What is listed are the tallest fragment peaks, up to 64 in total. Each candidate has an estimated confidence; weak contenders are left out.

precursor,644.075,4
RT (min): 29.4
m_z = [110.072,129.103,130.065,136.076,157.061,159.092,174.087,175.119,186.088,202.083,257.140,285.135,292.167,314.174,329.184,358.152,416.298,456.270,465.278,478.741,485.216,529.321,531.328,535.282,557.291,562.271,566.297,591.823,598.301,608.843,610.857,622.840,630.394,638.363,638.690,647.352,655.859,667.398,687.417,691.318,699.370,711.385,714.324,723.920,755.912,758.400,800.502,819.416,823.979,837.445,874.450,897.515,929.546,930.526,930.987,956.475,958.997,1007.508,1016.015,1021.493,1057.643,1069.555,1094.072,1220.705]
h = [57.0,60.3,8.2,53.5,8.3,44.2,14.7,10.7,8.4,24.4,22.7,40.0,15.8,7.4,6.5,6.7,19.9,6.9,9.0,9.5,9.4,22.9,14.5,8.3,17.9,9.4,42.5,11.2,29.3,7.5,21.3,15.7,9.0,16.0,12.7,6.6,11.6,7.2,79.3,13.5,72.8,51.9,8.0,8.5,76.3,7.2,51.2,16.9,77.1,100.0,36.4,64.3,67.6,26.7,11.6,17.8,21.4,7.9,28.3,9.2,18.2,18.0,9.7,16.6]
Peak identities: y1+ = 175.119, y4+ = 562.271, y5+ = 691.318, y6+ = 819.416, y7+ = 956.475, y7++ = 478.741, y8+ = 1069.555, y8++ = 535.282, y9++ = 591.823, y10++ = 655.859, y11++ = 699.370, y12++ = 755.912, y13++ = 837.445, y15++ = 958.997, y16++ = 1016.015, y18++ = 1094.072, b2+ = 202.083, b8+ = 714.324, y16-NH3++ = 1007.508, a2+ = 174.087, int(LSQ) = 329.184, int(NGW) = 358.152, imm(H) = 110.072, imm(Y) = 136.076, imm(W) = 159.092
Best match: NSNAGVNGWYLSQILHKEYHSR (0.50); alternatively NSNAGVNGWYLSQLLHKEYHSR (0.50)
The I/L forms fit the peaks equally well.
Neutral mass: 2572.271 Da

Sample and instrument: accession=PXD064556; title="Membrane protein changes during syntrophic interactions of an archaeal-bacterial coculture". The study covers Nitratidesulfovibrio vulgaris str. Hildenborough and Methanococcus maripaludis S2. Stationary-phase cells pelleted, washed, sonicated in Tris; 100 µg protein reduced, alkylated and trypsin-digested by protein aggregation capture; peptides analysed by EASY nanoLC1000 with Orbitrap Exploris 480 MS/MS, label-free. Proteins were digested with trypsin. Fragment spectra were generated by HCD and measured on Orbitrap Exploris 480.